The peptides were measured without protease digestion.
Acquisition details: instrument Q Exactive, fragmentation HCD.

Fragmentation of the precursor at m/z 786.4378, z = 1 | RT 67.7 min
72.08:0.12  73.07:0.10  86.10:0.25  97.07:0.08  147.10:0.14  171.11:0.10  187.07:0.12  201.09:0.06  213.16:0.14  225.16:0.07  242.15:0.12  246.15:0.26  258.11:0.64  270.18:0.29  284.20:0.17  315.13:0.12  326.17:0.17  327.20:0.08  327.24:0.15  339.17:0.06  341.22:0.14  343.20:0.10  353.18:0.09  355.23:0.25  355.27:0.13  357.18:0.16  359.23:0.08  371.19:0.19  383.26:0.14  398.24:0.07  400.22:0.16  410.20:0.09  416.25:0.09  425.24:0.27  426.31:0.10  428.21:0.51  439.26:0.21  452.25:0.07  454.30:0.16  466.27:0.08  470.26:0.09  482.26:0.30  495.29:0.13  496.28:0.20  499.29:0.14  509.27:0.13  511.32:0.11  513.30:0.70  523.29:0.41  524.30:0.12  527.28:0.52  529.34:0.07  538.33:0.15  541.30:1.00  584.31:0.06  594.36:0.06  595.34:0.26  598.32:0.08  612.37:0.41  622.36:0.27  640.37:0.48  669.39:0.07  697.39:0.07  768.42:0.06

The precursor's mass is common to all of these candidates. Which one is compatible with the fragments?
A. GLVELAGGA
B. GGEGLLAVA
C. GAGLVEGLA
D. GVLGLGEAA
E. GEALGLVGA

E
b and y ions that find a matching peak: 4 for A, 3 for B, 4 for C, 3 for D and 11 for E.

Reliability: high
What each peak is:
ion	m/z
immonium V	72.08
immonium L/I	86.10
b2+	187.07
int ALG	242.15
y3+	246.15
b3+	258.11
int GLV	270.18
int LGL	284.20
int GLVG	327.20
y4-H2O+	341.22
a4+	343.20
b4-H2O+	353.18
int ALGL	355.23
y4+	359.23
b4+	371.19
int LGLV	383.26
a5+	400.22
b5-H2O+	410.20
y5+	416.25
b5+	428.21
a6+	513.30
b6-H2O+	523.29
y6+	529.34
b6+	541.30
a7+	612.37
b7-H2O+	622.36
b7+	640.37
b8+	697.39
precursor-H2O+	768.42